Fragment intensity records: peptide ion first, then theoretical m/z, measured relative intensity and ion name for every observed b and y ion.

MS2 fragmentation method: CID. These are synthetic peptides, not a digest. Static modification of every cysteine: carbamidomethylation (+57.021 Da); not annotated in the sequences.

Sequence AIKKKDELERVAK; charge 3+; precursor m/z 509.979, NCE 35
157.115	8	b(3)++
185.128	5	b(2)
218.150	1	y(2)
237.163	1	y(4)++
285.210	5	b(5)++
313.223	15	b(3)
317.218	3	y(3)
342.724	5	b(6)++
358.227	7	y(6)++
407.245	7	b(7)++
422.748	24	y(7)++
441.318	4	b(4)
463.787	13	b(8)++
473.319	7	y(4)
480.261	12	y(8)++
528.308	3	b(9)++
544.309	21	y(9)++
569.413	5	b(5)
602.362	7	y(5)
606.359	1	b(10)++
608.356	56	y(10)++
655.893	9	b(11)++
672.404	100	y(11)++
684.440	9	b(6)
691.412	37	b(12)++
715.446	5	y(6)
728.946	5	y(12)++
813.483	3	b(7)
844.489	6	y(7)
959.516	3	y(8)
1087.611	1	y(9)

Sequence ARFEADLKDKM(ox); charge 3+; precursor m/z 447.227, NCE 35
166.053	5	y(1)
228.146	1	b(2)
269.139	4	y(4)++
294.148	11	y(2)
325.681	100	y(5)++
383.194	6	y(6)++
409.175	18	y(3)
418.713	10	y(7)++
466.253	2	b(8)++
504.257	7	b(4)
523.767	3	b(9)++
537.270	9	y(4)
556.768	1	y(9)++
575.294	2	b(5)
587.814	7	b(10)++
650.354	2	y(5)
690.321	53	b(6)
765.381	2	y(6)
803.405	3	b(7)

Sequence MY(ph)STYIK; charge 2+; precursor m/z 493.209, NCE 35
147.113	8	y(1)
260.197	11	y(2)
306.174	2	y(5)++
375.077	51	b(2)
423.260	10	y(3)
427.688	1	y(6)++
462.109	7	b(3)
524.308	8	y(4)
563.157	4	b(4)
611.340	100	y(5)
726.220	15	b(5)
839.305	15	b(6)
854.370	89	y(6)

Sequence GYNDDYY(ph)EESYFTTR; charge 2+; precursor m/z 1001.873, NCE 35
335.135	2	b(3)
377.214	31	y(3)
450.162	11	b(4)
524.283	100	y(4)
565.189	13	b(5)
638.250	1	y(9)++
687.346	62	y(5)
719.782	4	y(10)++
728.252	24	b(6)
774.378	89	y(6)
777.295	3	y(11)++
834.809	4	y(12)++
891.830	27	y(13)++
903.421	47	y(7)
971.282	58	b(7)
973.362	7	y(14)++
1032.463	75	y(8)
1100.324	18	b(8)
1229.367	31	b(9)
1275.493	95	y(9)
1316.399	21	b(10)
1438.556	48	y(10)
1479.462	27	b(11)
1553.583	28	y(11)
1626.531	23	b(12)
1668.610	16	y(12)
1727.578	4	b(13)
1828.626	6	b(14)

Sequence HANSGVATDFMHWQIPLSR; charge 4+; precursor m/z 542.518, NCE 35
234.104	3	b(5)++
236.648	17	y(4)++
262.151	1	y(2)
283.638	9	b(6)++
293.190	1	y(5)++
319.156	11	b(7)++
369.680	10	b(8)++
375.235	3	y(3)
410.178	2	b(4)
427.194	3	b(9)++
450.259	7	y(7)++
467.200	25	b(5)
472.288	58	y(4)
477.240	1	y(11)+++
485.547	3	b(13)+++
500.728	5	b(10)++
510.922	13	y(12)+++
518.788	5	y(8)++
528.233	33	b(14)+++
534.601	31	y(13)+++
566.268	100	b(6)
567.624	14	y(14)+++
584.308	10	y(9)++
585.372	8	y(5)
586.631	3	y(15)+++
637.305	8	b(7)
657.842	13	y(10)++
713.430	3	y(6)
715.356	26	y(11)++
727.817	2	b(13)++
765.880	40	y(12)++
791.846	76	b(14)++
801.398	32	y(13)++
848.388	25	b(15)++
850.932	1	y(14)++
853.380	1	b(9)

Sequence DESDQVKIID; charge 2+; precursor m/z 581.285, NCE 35
245.077	7	b(2)
247.129	13	y(2)
332.109	2	b(3)
360.213	4	y(3)
447.136	3	b(4)
458.225	28	b(8)++
488.308	19	y(4)
514.767	100	b(9)++
587.376	5	y(5)
674.263	20	b(6)
715.435	4	y(6)
802.358	12	b(7)
830.462	4	y(7)
915.442	90	b(8)
917.494	18	y(8)
1028.526	16	b(9)

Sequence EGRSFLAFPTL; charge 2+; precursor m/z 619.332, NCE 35
233.150	3	y(2)
330.202	52	y(3)
381.201	3	b(7)++
454.735	1	b(8)++
477.271	29	y(4)
503.261	10	b(9)++
548.308	4	y(5)
553.785	14	b(10)++
554.811	6	y(10)++
577.273	3	b(5)
661.392	1	y(6)
690.357	8	b(6)
761.394	30	b(7)
808.460	3	y(7)
908.462	100	b(8)